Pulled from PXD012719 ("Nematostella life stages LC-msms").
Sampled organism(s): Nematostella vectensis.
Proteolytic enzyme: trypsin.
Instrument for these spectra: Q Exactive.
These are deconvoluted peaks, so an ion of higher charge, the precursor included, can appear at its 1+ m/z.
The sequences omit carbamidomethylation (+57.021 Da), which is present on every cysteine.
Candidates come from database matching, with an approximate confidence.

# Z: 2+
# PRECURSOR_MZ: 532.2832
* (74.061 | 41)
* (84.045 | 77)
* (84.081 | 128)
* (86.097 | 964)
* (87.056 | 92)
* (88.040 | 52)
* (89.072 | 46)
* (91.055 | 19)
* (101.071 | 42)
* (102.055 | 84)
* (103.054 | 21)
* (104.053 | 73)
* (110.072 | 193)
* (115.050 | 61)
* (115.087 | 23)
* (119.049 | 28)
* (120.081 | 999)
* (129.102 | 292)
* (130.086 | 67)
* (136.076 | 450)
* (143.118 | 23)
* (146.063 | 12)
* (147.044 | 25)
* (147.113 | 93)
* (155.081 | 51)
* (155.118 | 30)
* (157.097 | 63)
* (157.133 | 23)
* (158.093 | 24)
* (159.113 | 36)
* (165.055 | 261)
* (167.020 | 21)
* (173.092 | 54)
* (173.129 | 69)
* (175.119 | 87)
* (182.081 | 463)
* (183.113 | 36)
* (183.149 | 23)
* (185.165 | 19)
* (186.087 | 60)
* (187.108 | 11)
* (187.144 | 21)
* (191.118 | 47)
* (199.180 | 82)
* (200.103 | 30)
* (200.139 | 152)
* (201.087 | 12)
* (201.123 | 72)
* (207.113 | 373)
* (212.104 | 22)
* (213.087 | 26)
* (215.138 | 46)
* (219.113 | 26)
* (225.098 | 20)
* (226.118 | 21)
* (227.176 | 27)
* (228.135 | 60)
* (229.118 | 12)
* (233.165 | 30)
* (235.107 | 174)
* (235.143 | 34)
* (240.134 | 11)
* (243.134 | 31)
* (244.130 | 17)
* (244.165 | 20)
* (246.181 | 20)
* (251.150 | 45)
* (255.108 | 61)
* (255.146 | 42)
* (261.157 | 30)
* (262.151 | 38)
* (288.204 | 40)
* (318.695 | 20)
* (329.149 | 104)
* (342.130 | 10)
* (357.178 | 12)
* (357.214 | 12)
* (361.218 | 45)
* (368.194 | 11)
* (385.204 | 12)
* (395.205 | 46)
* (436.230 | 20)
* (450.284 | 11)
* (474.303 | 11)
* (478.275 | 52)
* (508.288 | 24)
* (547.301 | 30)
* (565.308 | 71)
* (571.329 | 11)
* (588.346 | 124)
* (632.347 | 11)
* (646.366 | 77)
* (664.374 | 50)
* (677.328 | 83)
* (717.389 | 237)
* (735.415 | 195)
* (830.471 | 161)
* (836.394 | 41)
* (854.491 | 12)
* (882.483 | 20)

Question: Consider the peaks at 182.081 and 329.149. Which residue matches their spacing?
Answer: For a gap of 147.068, the match is phenylalanine (F), with residue mass 147.068.

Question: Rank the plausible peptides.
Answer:
1. NILHSVAFY | 99%

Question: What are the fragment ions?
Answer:
- 86.10: imm. L/I
- 87.06: a1
- 110.07: imm. H
- 120.08: imm. F
- 136.08: imm. Y
- 159.11: SV-CO internal
- 182.08: y1
- 187.11: SV internal
- 191.12: AF-CO internal
- 199.18: IL-CO internal
- 200.14: a2
- 219.11: AF internal
- 225.10: HS internal
- 227.18: IL internal
- 228.14: b2
- 251.15: LH internal
- 329.15: y2
- 395.21: HSVA internal
- 450.28: a4
- 478.28: b4
- 547.30: b5-H2O
- 565.31: b5
- 646.37: b6-H2O
- 664.37: b6
- 735.42: b7
- 854.49: a8
- 882.48: b8

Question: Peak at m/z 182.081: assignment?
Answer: m/z 182.081 corresponds to y1, i.e. the last residue (Y), charge 1+.

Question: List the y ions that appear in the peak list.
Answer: y1 and y2.

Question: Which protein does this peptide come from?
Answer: RNA polymerase II subunit A C-terminal domain phosphatase SSU72 (NEMVEDRAFT_v1g208854, A7S9J1), residues 185 to 193.

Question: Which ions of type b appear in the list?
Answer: b2, b4, b5, b6, b7 and b8.